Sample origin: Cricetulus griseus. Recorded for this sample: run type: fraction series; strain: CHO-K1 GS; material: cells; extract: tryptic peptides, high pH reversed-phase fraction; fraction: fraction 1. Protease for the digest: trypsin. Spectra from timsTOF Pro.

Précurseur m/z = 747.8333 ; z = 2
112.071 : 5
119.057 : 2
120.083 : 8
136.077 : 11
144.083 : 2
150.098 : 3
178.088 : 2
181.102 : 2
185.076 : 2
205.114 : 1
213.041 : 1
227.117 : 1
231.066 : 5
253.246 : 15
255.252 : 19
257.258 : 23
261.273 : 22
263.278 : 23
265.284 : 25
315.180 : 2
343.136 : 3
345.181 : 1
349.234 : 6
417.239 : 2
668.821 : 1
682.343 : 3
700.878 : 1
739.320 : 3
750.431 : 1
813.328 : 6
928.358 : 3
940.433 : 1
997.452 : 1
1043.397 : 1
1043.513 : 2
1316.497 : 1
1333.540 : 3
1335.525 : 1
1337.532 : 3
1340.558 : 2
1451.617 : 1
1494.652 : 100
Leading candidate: (tmtpro)-FDDSGNGYC(cam)R, 0.85
Modified residues: a TMTpro tag on the N-terminus and carbamidomethylation on C9; Matched intensity: 43%; Cleavage: one end was not made by the enzyme
Peak annotations:
1494.652	prec+
136.077	imm Y
120.083	imm F
813.328	y7+
682.343	b3+
739.320	prec-NH3++
928.358	y8+
997.452	b7+
940.433	b6+
1043.397	y9+